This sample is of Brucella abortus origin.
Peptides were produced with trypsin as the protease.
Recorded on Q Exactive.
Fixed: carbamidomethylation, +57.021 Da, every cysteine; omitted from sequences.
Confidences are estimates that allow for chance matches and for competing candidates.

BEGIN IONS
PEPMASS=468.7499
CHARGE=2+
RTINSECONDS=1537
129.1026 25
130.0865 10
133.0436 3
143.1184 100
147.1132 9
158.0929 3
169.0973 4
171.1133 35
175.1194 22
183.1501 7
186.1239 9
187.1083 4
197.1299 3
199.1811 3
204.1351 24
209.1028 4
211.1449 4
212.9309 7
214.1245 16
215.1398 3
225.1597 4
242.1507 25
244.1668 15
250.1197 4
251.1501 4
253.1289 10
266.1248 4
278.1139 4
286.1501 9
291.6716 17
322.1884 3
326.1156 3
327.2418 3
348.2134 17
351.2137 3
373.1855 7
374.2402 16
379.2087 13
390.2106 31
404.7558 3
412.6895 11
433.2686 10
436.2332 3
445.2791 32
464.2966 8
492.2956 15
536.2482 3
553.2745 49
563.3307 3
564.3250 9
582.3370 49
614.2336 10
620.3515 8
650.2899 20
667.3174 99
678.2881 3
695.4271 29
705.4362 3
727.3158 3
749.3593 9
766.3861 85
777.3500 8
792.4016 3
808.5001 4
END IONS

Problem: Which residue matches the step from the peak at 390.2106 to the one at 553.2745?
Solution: Delta = 163.0639; match: tyrosine (Y) (residue mass 163.0633).

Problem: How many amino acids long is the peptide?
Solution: A total of 8 residues.

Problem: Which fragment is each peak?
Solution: 175.12: y1 +R | 390.21: y3 +SQ | 553.27: y4 +Y | 667.32: y5 +N | 766.39: y6 +V | 171.11: b2 +GI | 158.09: y1-NH3 | 286.15: y2-NH3 | 373.19: y3-NH3 | 536.25: y4-NH3 | 650.29: y5-NH3 | 749.36: y6-NH3 | 143.12: a2 | 250.12: int. NY-CO | 278.11: int. NY

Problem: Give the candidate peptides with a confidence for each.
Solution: GIVNYSQR (confidence 0.99)
Apparently also in the isolation window: AGIIHAGIGK/2 at m/z 468.79, with 147.11: y1 | 204.14: y2 | 242.15: b3 | 374.24: y4 | 445.28: y5 | 492.30: b5 | 563.33: b6 | 582.34: y6 | 620.35: b7